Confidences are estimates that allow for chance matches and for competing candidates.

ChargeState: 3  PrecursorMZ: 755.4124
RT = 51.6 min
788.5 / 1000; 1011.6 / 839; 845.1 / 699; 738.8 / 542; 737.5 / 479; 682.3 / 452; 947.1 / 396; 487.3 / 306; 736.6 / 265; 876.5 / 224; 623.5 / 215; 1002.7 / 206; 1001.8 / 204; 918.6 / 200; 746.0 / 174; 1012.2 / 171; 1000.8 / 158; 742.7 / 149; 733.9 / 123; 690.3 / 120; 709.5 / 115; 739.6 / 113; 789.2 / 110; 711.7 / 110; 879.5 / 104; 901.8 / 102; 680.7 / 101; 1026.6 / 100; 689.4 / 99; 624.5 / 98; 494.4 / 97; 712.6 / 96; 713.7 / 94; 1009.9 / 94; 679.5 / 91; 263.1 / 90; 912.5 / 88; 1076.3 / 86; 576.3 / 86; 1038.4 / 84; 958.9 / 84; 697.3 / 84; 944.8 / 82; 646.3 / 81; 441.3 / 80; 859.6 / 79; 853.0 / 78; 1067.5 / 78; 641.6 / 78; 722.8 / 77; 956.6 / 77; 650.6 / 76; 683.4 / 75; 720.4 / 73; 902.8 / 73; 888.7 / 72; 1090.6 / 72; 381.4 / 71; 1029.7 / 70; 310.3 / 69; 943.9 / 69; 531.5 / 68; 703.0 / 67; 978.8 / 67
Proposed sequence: LEEGFIVLPYTSDDVVLARK, near certain
PTMs: none; Molecular formula: C104H166N24O32; Theoretical neutral mass: 2263.2100 Da; Mass error: +2.4 ppm; Share of listed intensity explained: 46%; Source protein: Thiazole synthase (thiG, O31618); Residues: 123-142; Species: Bacillus subtilis; Measured neutral mass: 2263.215 Da; Peptide ends: one end was not made by the enzyme; Order taken from the database: P9-V16, L17-K20
Marked peaks:
- y4, 487.3
- b5, 576.3
- y12^2, 682.3
- b6, 689.4
- y13^2, 738.8
- b7 or y14^2, 788.5
- y15^2, 845.1
- y16^2, 918.6
- y17^2, 947.1
- y9 or y18-18^2, 1002.7
- y18^2, 1011.6
- y19^2, 1076.3

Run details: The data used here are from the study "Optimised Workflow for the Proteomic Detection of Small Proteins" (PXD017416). Taxonomy: Bacillus subtilis subsp. subtilis str. 168. The sample: strain: 168 trp+; material: cells (intracellular proteins); extract: Lys-C digest; method: LTQ Orbitrap Elite, CID. Fragment ions were generated by CID. Fragment m/z values are accurate only to about 0.5.